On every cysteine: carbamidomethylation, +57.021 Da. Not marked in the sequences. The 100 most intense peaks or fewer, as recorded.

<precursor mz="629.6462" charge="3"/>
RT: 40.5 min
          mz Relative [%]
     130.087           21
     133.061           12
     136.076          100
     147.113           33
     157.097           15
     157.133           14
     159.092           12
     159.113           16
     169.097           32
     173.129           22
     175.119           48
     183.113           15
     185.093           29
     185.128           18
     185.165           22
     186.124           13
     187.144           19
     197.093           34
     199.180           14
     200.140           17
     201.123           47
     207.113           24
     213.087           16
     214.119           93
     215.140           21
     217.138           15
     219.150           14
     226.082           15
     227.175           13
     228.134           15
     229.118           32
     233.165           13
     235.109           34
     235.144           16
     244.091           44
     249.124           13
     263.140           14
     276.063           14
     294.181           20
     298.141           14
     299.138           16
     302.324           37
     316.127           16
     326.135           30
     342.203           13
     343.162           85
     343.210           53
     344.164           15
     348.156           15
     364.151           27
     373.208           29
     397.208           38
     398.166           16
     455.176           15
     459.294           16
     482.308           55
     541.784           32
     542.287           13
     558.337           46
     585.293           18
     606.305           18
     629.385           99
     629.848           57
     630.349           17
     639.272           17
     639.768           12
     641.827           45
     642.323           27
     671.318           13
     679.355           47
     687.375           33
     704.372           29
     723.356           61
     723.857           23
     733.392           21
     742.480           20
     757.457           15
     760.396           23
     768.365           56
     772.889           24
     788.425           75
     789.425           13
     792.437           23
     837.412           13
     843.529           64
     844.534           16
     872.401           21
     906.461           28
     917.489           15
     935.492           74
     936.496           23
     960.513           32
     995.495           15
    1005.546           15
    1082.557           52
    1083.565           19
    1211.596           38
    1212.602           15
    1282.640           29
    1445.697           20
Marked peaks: imm Y (136.076) | b2 (214.119) | b3 (343.162) | y7 (788.425) | y8 (935.492) | y12++ (723.356) | y3 (343.210) | y9 (1082.557) | y1 (175.119) | y5 (558.337) | y11++ (641.827) | y10 (1211.596) | b2-NH3 (197.093) | y6 (687.375) | y9++ (541.784) | b3-NH3 (326.135) | y11 (1282.640) | YAE internal (364.151) | y11++ M+1 (642.323) | y13++ (772.889) | y12++ M+1 (723.857) | y8 M+1 (936.496) | y12 (1445.697) | y9 M+1 (1083.565) | y10++ (606.305) | AEF internal (348.156) | y8-H2O (917.489) | b3 M+1 (344.164) | y10 M+1 (1212.602) | a2 (186.124) | y14++ (837.412) | y7 M+1 (789.425) | y9++ M+1 (542.287)
Candidate: VNEVYAEFFTESKPAR
Probability: 0.99
Lower-ranked matches: none
PTMs: none; Elemental formula: C86H127N21O27; Calculated mass: 1885.9210 Da; Intensity explained: 43%; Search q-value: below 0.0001; Order taken from the database: V1-N2, S12-K13, P14-A15

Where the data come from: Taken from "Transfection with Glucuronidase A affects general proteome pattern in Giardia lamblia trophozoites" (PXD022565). Sample from Giardia duodenalis assemblage B. Protease used: trypsin. Which instrument and fragmentation? Q Exactive HF and HCD.